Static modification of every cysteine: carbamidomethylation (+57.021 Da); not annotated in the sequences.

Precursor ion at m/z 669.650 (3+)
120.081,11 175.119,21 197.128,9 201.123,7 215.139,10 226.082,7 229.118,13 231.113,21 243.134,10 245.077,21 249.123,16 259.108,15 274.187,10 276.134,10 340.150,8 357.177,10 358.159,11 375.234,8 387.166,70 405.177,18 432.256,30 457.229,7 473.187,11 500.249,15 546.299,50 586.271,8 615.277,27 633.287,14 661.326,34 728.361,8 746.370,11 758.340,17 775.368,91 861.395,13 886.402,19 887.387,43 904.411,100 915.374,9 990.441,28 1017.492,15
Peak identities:
| m/z | ion |
|---|---|
| 120.081 | imm(F) |
| 175.119 | y1 |
| 201.123 | int(TV) |
| 215.139 | int(EI-CO) |
| 229.118 | int(LD) |
| 243.134 | int(EI) |
| 245.077 | int(DE) |
| 249.123 | a2 |
| 259.108 | b2-H2O |
| 274.187 | y2 |
| 276.134 | int(FQ) |
| 340.150 | int(LDE-H2O) |
| 357.177 | int(QLD) |
| 358.159 | int(LDE) |
| 375.234 | y3 |
| 387.166 | b3-H2O |
| 405.177 | b3 |
| 432.256 | y4 |
| 457.229 | int(LDLD) |
| 473.187 | int(DLDE) |
| 500.249 | b4-H2O |
| 546.299 | y5 |
| 615.277 | b5-H2O |
| 633.287 | b5 |
| 661.326 | y6 |
| 728.361 | b6-H2O |
| 746.370 | b6 |
| 758.340 | y7-NH3 |
| 775.368 | y7 |
| 861.395 | b7 |
| 886.402 | y8-H2O |
| 887.387 | y8-NH3 |
| 904.411 | y8 |
| 990.441 | b8 |
| 1017.492 | y9 |
Top hit: EFQLDLDEIENDNGTVR
Estimated probability: 99%
Formula: C84H131N23O34
Theoretical neutral mass: 2005.9229 Da
Share of listed intensity explained: 94%
Bond coverage: 13 of 16
Protein match: Cytoskeleton-associated protein 5 (CKAP5, Q14008)
Location: 1483-1499
Measured neutral mass: 2005.928 Da
Residues the ladder does not order: E1-Q3, L4-D5

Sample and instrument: Sample: Homo sapiens. Peptides were generated by digestion with trypsin. Fragmented using HCD.